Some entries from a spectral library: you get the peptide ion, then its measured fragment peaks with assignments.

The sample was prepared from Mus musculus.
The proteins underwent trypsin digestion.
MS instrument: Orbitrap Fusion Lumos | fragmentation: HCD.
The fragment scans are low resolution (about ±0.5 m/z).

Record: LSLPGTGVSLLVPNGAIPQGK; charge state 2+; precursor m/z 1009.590
1. 204.22: 108 y2
2. 226.19: 119
3. 296.25: 80 b3-H2O
4. 313.19: 104
5. 314.19: 76
6. 340.17: 77
7. 384.25: 124
8. 394.28: 75 b4-NH3
9. 411.23: 100 b4 or y4-H2O
10. 412.24: 201 y4-NH3
11. 413.30: 76 y4-NH3 isotope
12. 429.27: 999 y4
13. 430.23: 270 y4 isotope
14. 453.24: 126
15. 495.21: 61
16. 499.26: 91
17. 542.31: 69 y5
18. 594.33: 120
19. 612.30: 111
20. 670.36: 59 y7
21. 697.42: 71 a8
22. 707.41: 110 b8-H2O
23. 708.49: 63 b8-H2O isotope
24. 725.43: 155 b8
25. 726.37: 77 b8 isotope
26. 806.46: 76
27. 824.52: 167
28. 825.49: 77
29. 853.34: 127 y18++
30. 864.47: 73 y9-NH3
31. 865.48: 59
32. 881.44: 566 y9
33. 882.44: 304 y9 isotope
34. 883.58: 60
35. 902.66: 82
36. 980.59: 130 y10
37. 1093.68: 107 y11
38. 1094.58: 58 y11 isotope
39. 1293.75: 111 y13
40. 1294.71: 80 y13 isotope
ID confidence: 0.99

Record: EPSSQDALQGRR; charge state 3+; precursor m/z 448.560
1. 129.14: 134
2. 130.16: 55
3. 147.15: 133
4. 149.07: 58
5. 157.09: 67 y1-H2O
6. 175.18: 167 y1
7. 181.15: 273
8. 209.17: 319 b2-H2O
9. 244.15: 58
10. 315.25: 72
11. 342.07: 115
12. 343.05: 135
13. 344.07: 199
14. 345.10: 65
15. 350.94: 539 y6++
16. 360.07: 104
17. 361.11: 190
18. 362.03: 249
19. 363.06: 79
20. 371.26: 77 y3-NH3
21. 400.01: 67
22. 405.65: 85 y11+++ or b8-H2O++
23. 408.40: 396 y7++
24. 430.23: 61
25. 431.12: 79
26. 463.83: 310
27. 472.47: 301 y8++
28. 489.33: 61
29. 499.29: 122 y4-NH3
30. 500.33: 76
31. 506.99: 129 y9-H2O++ or b10++
32. 515.72: 326 y9++
33. 516.33: 210 y4
34. 541.54: 85
35. 550.56: 130 y10-H2O++
36. 551.39: 58
37. 559.56: 999 y10++
38. 608.11: 69 y11++
39. 612.34: 66 y5-NH3
40. 798.43: 59 y7-NH3
ID confidence: 0.99

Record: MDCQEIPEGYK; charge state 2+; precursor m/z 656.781
1. 120.12: 74
2. 129.13: 104 y1-H2O
3. 138.08: 134
4. 147.09: 80 y1
5. 168.07: 107
6. 174.07: 61
7. 186.16: 67
8. 199.15: 69
9. 201.15: 151
10. 204.14: 139
11. 219.14: 160 a2
12. 227.10: 93
13. 232.20: 100
14. 247.16: 247 b2
15. 249.18: 72
16. 274.14: 206
17. 284.13: 106
18. 298.15: 76
19. 350.11: 83 b3
20. 361.13: 104
21. 367.17: 214 y3
22. 419.20: 124
23. 431.18: 71
24. 447.22: 87
25. 460.16: 58 b4-H2O
26. 476.14: 101
27. 478.22: 80 b4
28. 575.29: 82 y5-H2O
29. 593.30: 999 y5
30. 594.31: 273 y5 isotope
31. 607.22: 102 b5
32. 628.55: 65
33. 706.41: 217 y6
34. 817.40: 59
35. 835.43: 161 y7
36. 836.48: 68 y7 isotope
37. 878.43: 119
38. 946.46: 88 b8 or y8-NH3
39. 1066.50: 121 y9
40. 1181.55: 94 y10
ID confidence: 0.98

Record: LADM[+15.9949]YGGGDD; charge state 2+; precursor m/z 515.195
1. 129.13: 518
2. 130.14: 513
3. 134.08: 999 y1
4. 136.12: 249 imm Y
5. 145.09: 268
6. 147.11: 688
7. 157.11: 413 a2
8. 171.13: 202
9. 173.14: 690
10. 175.19: 358
11. 185.14: 362 b2
12. 201.20: 310
13. 230.19: 329
14. 231.12: 207
15. 249.13: 433 y2
16. 260.17: 237
17. 263.09: 311
18. 270.16: 211
19. 287.17: 284
20. 300.21: 601 b3
21. 334.16: 379
22. 369.26: 417
23. 402.21: 260 y5-H2O
24. 426.27: 207
25. 447.20: 284 b4
26. 450.41: 278
27. 482.36: 335
28. 483.36: 198
29. 492.33: 208
30. 497.28: 341
31. 506.01: 399 precursor-H2O++
32. 582.29: 248 a5
33. 597.37: 255
34. 622.15: 223
35. 660.36: 213
36. 679.70: 245
37. 682.40: 206
38. 723.16: 608
39. 724.13: 350
40. 757.41: 360
ID confidence: 0.99